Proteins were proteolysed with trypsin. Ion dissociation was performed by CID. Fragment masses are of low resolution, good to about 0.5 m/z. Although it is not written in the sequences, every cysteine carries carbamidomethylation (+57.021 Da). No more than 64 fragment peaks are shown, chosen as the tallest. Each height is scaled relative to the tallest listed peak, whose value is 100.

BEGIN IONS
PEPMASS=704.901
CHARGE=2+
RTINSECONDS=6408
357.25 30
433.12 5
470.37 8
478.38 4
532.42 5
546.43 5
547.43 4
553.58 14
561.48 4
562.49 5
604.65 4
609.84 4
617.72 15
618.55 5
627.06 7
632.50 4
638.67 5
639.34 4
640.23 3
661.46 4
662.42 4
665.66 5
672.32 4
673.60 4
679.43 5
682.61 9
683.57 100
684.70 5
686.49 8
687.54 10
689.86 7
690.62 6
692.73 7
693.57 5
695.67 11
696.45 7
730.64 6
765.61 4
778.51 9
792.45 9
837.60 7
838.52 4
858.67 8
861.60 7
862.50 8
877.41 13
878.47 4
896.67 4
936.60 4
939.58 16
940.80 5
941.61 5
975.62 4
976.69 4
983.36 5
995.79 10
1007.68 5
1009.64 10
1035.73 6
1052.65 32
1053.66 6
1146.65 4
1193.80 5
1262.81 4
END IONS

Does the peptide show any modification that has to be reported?
Yes. Modification(s): carbamylation on the N-terminus.

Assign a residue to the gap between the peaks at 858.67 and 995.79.
The spacing comes out at 137.12. That corresponds to histidine (H), residue mass 137.06.

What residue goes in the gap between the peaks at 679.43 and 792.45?
Observed difference: 113.02. Matching residue: leucine or isoleucine (L/I). Residue mass: 113.08.

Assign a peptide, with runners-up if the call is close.
#1 (+43.01)-LEQHQLFIPLK	85%

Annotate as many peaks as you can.
y3	357.25
y6	730.64
y7	858.67
y8	995.79
y9^2+	562.49
y10^2+	627.06
b5	679.43
b6	792.45
b7	939.58
b8	1052.65
b10	1262.81
b5-H2O	661.46
b8 isotope	1053.66

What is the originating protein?
UDP-N-acetylmuramoyl-tripeptide--D-alanyl-D-alanine ligase (murF, P96613), residues 37 to 47.

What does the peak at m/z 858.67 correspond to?
m/z 858.67 represents y7, namely the last 7 residues (QLFIPLK), charge 1+.

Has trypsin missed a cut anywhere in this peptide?
It has none.